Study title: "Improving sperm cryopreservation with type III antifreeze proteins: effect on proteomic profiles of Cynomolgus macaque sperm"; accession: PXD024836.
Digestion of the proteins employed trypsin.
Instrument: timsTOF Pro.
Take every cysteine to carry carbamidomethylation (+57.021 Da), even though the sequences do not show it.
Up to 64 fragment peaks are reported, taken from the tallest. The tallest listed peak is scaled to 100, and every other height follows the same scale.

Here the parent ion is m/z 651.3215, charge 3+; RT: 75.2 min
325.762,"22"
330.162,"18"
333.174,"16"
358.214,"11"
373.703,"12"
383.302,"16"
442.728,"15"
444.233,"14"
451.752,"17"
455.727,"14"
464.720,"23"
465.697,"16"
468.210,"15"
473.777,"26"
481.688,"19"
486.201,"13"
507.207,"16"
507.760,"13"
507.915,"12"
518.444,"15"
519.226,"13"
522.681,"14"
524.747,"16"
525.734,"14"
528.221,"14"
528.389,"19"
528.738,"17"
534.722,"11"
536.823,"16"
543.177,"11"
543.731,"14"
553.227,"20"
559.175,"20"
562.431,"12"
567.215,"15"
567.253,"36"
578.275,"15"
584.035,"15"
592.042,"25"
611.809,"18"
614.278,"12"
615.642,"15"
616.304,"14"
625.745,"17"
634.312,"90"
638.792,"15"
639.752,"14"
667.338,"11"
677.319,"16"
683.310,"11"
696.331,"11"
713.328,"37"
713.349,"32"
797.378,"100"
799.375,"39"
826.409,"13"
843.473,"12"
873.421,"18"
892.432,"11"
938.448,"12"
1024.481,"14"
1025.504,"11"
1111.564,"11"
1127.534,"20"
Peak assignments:
  330.162 internal LES
  333.174 y3
  455.727 y8^2
  468.210 b5-NH3
  611.809 y11-NH3^2
  614.278 b6
  616.304 y6-H2O
  634.312 y6
  696.331 b7-NH3
  713.349 b7
  797.378 y7
  826.409 b8
  938.448 b9-NH3
  1024.481 b10-H2O
Assignment: GKSPDEVLESIYGLMEGK - fairly confident
PTMs: none; Calculated monoisotopic mass: 1950.9608 Da; Error: -9.3 ppm; Share of listed intensity explained: 31%; Cleavages seen: 7 of 17; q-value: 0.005; Order taken from the database: G1-E6, E9-S10, G13-M15, E16-K18